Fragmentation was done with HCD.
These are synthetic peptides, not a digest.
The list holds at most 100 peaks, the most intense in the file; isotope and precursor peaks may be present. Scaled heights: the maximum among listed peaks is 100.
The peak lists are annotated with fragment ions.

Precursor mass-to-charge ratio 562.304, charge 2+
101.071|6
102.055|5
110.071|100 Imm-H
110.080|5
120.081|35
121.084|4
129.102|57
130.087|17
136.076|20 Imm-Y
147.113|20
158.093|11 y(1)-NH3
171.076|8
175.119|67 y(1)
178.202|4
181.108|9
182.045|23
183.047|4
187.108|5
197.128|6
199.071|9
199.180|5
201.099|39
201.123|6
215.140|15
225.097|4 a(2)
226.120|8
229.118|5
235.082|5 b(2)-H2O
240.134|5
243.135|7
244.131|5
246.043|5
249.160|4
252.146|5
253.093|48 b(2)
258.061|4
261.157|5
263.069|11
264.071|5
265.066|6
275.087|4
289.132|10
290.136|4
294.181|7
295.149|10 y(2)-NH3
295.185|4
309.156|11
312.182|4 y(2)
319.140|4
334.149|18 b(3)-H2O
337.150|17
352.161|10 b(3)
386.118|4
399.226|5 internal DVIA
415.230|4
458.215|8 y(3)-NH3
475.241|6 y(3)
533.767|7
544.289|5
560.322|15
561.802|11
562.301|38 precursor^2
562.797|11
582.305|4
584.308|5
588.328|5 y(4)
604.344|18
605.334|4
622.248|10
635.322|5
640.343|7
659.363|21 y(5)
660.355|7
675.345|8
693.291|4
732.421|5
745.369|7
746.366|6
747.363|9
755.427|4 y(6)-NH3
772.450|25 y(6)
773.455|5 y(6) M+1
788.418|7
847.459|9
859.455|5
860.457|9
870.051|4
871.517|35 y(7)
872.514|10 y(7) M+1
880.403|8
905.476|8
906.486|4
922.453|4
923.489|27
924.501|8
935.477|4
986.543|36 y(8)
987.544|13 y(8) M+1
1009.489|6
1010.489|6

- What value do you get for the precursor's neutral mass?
  1122.593 Da. Working: subtract the proton mass 1.00728 from the m/z, then multiply by 2.

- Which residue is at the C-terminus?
  It is arginine (R).

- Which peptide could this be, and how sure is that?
  HDVIALYHR - very strong, 99%